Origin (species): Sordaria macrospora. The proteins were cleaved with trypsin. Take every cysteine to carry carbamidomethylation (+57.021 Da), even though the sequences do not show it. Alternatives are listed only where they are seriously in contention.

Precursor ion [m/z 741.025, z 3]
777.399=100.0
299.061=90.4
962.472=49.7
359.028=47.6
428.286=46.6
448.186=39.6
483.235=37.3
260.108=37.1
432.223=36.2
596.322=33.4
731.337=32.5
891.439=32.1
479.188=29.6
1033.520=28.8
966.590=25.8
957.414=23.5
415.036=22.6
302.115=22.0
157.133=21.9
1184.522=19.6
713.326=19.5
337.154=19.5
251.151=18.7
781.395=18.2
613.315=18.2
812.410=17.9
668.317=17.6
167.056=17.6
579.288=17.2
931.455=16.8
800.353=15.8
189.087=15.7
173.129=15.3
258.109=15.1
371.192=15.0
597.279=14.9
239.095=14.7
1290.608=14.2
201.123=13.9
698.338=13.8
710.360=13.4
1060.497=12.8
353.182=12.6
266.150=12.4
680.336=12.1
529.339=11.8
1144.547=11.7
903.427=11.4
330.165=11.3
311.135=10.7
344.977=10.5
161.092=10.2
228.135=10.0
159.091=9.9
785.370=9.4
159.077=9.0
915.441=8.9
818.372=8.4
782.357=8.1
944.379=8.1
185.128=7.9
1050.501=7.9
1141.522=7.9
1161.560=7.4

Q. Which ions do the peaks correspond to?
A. 432.223 (y3+ +HIY) | 579.288 (y4+ +F) | 680.336 (y5+ +T) | 777.399 (y6+ +P) | 891.439 (y7+ +N) | 962.472 (y8+ +A) | 1033.520 (y9+ +A) | 1161.560 (y10+ +Q) | 1290.608 (y11+ +E) | 189.087 (b2+ +TS) | 448.186 (b4+ +MQ) | 731.337 (b7+ +PSV) | 818.372 (b8+ +S) | 931.455 (b9+ +I) | 1060.497 (b10+ +E) | 1144.547 (y10-NH3+) | 302.115 (b3-H2O+) | 713.326 (b7-H2O+) | 800.353 (b8-H2O+) | 161.092 (a2+) | 330.165 (int(SIE)) | 353.182 (int(IEQ-H2O)) | 371.192 (int(IEQ)) | 483.235 (int(PTFH)) | 596.322 (int(PTFHI)) | 613.315 (int(PSVSIE))

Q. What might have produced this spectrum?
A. TSMQPSVSIEQAANPTFHIY (0.99)

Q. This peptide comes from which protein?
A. PX domain-containing protein (SMACR_04449, A0A8S8ZUJ2), residues 165 to 184.